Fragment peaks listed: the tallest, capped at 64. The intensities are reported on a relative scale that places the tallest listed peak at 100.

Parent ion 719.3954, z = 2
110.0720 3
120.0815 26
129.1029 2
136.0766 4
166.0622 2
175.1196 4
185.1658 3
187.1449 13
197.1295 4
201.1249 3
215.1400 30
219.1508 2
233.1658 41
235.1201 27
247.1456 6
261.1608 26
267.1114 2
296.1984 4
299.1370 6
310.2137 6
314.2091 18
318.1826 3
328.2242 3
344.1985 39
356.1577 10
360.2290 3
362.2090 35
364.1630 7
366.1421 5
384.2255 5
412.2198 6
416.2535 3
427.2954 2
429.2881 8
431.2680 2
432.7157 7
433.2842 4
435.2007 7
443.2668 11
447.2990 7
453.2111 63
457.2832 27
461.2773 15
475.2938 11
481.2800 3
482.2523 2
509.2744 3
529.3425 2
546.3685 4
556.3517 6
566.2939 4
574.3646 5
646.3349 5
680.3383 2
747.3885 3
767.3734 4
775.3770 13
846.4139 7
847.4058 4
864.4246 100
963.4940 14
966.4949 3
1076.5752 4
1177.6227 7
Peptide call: FITLVPSNLPHEA, very strong
Formula: C67H104N16O19 | Calculated mass: 1436.7664 Da | Mass error: +6.9 ppm | Matched intensity: 85% | Backbone bonds with an ion: 9 of 12 | Protein match: Cytochrome P450 2E1 (CYP2E1, P05181) | Residues: 360-372 | Species: Homo sapiens | Residues the ladder does not order: F1-I2, H11-A13
Fragment assignments: 864.4246 [y(8)] | 453.2111 [y(4)] | 233.1658 [a(2)] | 344.1985 [b(3)-H2O] | 362.2090 [b(3)] | 215.1400 [IT internal] | 457.2832 [b(4)-H2O] | 235.1201 [PH internal] | 120.0815 [Imm-F] | 261.1608 [b(2)] | 314.2091 [TLV internal] | 963.4940 [y(9)] | 187.1449 [IT-CO internal] | 475.2938 [b(4)] | 356.1577 [y(3)] | 432.7157 [y(8) 2+] | 364.1630 [PHE internal] | 435.2007 [y(4)-H2O] | 1177.6227 [y(11)] | 846.4139 [y(8)-H2O] | 447.2990 [a(4)] | 412.2198 [PSNL internal] | 310.2137 [LVP internal] | 556.3517 [b(5)-H2O] | 299.1370 [PSN internal] | 646.3349 [PSNLPH internal] | 574.3646 [b(5)] | 546.3685 [a(5)] | 566.2939 [y(5)] | 847.4058 [y(8)-NH3] | 1076.5752 [y(10)] | 197.1295 [VP internal] | 767.3734 [y(7)] | 296.1984 [TLV-H2O internal] | 110.0720 [Imm-H] | 509.2744 [PSNLP internal] | 328.2242 [ITL internal] | 680.3383 [y(6)] | 482.2523 [y(9) 2+] | 267.1114 [HE internal] | 427.2954 [ITLV internal]

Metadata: Taxonomy: Homo sapiens. The sample: method: Q Exactive, LC-MS/MS. Fragmentation used: HCD.